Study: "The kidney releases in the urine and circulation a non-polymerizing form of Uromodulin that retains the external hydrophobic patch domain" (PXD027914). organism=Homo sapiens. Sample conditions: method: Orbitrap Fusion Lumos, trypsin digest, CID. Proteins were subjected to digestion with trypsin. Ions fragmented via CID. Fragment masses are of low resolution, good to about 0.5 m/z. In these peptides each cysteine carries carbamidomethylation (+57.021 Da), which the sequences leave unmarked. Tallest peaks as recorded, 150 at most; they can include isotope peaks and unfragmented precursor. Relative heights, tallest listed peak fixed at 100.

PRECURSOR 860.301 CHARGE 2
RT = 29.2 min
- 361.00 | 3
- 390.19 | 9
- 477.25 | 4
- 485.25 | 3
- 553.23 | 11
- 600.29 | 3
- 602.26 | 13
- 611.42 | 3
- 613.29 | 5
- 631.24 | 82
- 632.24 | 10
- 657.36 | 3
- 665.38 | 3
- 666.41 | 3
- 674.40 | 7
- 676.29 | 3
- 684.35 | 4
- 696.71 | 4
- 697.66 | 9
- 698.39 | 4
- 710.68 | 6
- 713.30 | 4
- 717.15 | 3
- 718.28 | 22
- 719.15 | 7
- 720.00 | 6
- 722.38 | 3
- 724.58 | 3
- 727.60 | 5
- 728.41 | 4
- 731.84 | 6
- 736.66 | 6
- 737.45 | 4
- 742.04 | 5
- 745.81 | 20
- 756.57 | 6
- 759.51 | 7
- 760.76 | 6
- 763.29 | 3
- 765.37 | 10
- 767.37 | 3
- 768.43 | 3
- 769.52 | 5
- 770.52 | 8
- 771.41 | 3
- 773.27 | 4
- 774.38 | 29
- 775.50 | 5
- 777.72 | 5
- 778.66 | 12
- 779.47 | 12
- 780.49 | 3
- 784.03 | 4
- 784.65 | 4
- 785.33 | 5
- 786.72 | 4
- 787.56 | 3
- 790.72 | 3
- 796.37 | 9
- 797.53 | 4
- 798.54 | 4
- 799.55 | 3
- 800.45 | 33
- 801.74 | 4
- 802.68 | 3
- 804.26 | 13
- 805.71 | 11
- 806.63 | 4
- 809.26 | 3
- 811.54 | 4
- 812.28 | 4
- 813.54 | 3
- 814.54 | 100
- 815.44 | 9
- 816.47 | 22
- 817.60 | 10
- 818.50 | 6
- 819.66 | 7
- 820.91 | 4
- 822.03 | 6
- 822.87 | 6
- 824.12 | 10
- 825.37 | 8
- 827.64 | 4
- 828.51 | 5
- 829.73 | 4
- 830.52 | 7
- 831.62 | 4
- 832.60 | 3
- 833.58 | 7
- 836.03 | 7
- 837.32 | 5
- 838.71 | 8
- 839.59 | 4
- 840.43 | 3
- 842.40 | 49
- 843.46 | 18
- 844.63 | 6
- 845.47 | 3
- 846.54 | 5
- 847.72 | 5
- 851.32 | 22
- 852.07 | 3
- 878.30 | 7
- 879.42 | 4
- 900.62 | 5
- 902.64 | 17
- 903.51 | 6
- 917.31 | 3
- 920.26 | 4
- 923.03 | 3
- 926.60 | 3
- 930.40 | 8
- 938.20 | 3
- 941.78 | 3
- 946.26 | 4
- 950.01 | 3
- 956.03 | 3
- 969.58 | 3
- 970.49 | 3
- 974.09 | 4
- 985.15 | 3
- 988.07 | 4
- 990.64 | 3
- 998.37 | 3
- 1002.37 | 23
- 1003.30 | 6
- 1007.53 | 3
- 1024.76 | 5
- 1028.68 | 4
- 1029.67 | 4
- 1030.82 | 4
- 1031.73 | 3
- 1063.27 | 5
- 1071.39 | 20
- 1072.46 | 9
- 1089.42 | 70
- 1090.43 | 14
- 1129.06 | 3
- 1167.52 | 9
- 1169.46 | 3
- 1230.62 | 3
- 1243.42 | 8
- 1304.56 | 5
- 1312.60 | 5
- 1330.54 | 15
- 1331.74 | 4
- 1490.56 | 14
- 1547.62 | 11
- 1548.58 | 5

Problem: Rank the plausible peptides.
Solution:
  GDGWHCECSPGSCGPG - 0.99

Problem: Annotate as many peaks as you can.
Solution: [(390.19, "y4"), (477.25, "y5"), (553.23, "b5"), (631.24, "y7"), (632.24, "y7 iso1"), (713.30, "b6"), (718.28, "y8"), (719.15, "y8 iso1"), (745.81, "y13++ or b13++"), (765.37, "y14-H2O++ or b14-H2O++"), (774.38, "y14++ or b14++"), (842.40, "b7"), (843.46, "b7 iso1"), (851.32, "parent-H2O++"), (878.30, "y9"), (879.42, "y9 iso1"), (1002.37, "b8"), (1003.30, "b8 iso1"), (1071.39, "b9-H2O"), (1072.46, "b9-H2O iso1"), (1089.42, "b9"), (1090.43, "b9 iso1"), (1167.52, "y11"), (1243.42, "b11"), (1304.56, "y12"), (1312.60, "b12-H2O"), (1330.54, "b12"), (1490.56, "y13 or b13"), (1547.62, "y14 or b14")]

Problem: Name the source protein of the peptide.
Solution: Uromodulin (UMOD, P07911), residues 143 to 158.

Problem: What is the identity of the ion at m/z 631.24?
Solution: The ion y7 accounts for m/z 631.24: the last 7 residues (PGSCGPG), charge 1+.

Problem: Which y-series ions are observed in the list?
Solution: y4, y5, y7, y8, y9, y11 and y12.